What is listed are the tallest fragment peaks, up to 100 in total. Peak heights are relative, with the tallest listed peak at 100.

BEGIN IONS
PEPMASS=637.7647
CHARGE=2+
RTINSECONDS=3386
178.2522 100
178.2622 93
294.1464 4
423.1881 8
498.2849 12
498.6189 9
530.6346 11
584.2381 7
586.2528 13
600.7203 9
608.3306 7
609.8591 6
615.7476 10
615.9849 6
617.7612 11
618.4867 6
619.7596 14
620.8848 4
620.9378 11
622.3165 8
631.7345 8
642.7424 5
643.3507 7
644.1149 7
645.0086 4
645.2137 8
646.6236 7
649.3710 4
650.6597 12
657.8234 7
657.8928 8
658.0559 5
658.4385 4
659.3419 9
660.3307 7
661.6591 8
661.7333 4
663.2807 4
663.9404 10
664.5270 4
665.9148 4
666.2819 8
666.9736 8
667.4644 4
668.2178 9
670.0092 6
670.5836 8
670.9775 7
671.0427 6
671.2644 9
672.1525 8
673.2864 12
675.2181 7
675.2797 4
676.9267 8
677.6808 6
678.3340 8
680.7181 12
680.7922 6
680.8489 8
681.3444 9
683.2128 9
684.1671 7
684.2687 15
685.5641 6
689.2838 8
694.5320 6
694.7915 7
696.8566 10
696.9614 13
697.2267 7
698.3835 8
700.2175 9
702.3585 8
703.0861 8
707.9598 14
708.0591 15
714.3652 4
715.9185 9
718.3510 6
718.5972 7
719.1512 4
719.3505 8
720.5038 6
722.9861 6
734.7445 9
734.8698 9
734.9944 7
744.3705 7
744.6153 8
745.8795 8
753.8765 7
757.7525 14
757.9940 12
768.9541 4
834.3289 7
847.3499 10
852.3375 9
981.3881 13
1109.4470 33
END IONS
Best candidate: YTYSSSYEQF (strong)
Modifications: none; Chemical formula: C59H75N11O21; Calculated monoisotopic mass: 1273.5139 Da; Precursor error: +0.7 ppm; Bonds covered: 6 of 9; Organism: Homo sapiens; Measured neutral mass: 1273.515 Da; Order not shown by the fragments: Y1-Y3
Peak annotations: {"b9+": 1109.4470, "y4+": 586.2528, "b8+": 981.3881, "y5+": 673.2864, "y7+": 847.3499, "b6-H2O+": 671.2644, "b7+": 852.3375, "y3+": 423.1881, "b6+": 689.2838, "b5-H2O+": 584.2381, "b7-H2O+": 834.3289, "y2+": 294.1464}

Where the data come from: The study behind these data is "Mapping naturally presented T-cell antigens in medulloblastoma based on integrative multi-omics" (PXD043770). Origin (species): Homo sapiens. Data were acquired on peptides that had not been treated with a protease. For these measurements the instrument was Orbitrap Fusion Lumos and fragmentation was done by CID.